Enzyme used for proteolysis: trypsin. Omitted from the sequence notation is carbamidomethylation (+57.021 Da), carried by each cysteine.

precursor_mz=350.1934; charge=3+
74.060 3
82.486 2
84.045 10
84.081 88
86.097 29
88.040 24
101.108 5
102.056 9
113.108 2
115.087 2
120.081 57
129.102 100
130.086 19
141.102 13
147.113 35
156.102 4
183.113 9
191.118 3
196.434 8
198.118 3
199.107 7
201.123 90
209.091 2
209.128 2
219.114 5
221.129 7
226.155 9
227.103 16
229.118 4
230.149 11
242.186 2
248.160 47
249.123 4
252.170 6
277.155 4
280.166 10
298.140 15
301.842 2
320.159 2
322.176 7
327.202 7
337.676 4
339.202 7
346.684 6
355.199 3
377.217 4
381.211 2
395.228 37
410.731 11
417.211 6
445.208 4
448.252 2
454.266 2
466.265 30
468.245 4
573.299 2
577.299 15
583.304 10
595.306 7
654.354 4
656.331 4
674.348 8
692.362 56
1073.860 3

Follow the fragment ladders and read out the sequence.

Precursor m/z 350.1934, charge 3+, neutral mass 1047.558 Da.

y series read C-terminus first; origin at water plus a proton (19.018):
y1 147.113: +128.095 = K
y2 248.160: +101.047 = T
y3 395.228: +147.068 = F
y4 466.265: +71.037 = A
y5 595.306: +129.041 = E
y6 692.362: +97.056 = P
What is left from the last y ion to MH+: 356.20 = a gap, left open

b series, read from the N-terminus, starting from a proton (1.007):
b2 229.118: +228.111 = perhaps D + L/I, or E + V, or M + P (order unknown)
b4 454.266: +225.148 = perhaps K + P (order unknown)
b5 583.304: +129.038 = E

Across the two ladders, b 229.118 to the complement of y 692.362: 128.09 = K

These singly charged ions give only part of the sequence: [228.111]KPEAFTK.

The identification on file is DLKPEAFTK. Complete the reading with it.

DL weighs 228.111, for the gap of 228.111.
Total: 1047.560 Da calculated, 1047.558 Da from the precursor.

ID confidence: 99%
Labelled peaks: 74.060 y1++, 84.045 E-H2O immonium, 84.081 K-NH3 immonium, 86.097 L/I immonium, 88.040 a1, 101.108 K immonium, 102.056 E immonium, 120.081 F immonium, 129.102 y1-H2O, 130.086 y1-NH3, 147.113 y1, 191.118 int(AF-CO), 198.118 y3++, 199.107 int(PE-CO), 201.123 a2, 209.091 int(PE-H2O), 219.114 int(AF), 221.129 int(FT-CO), 226.155 int(KP), 227.103 int(PE), 229.118 b2, 230.149 y2-H2O, 242.186 int(LK), 248.160 y2, 249.123 int(FT), 298.140 int(PEA), 320.159 int(AFT), 337.676 y6-H2O++, 339.202 b3-H2O, 346.684 y6++, 355.199 int(KPE), 377.217 y3-H2O, 395.228 y3, 410.731 y7++, 445.208 int(PEAF), 448.252 y4-H2O, 454.266 b4, 466.265 y4, 577.299 y5-H2O, 583.304 b5, 595.306 y5, 674.348 y6-H2O, 692.362 y6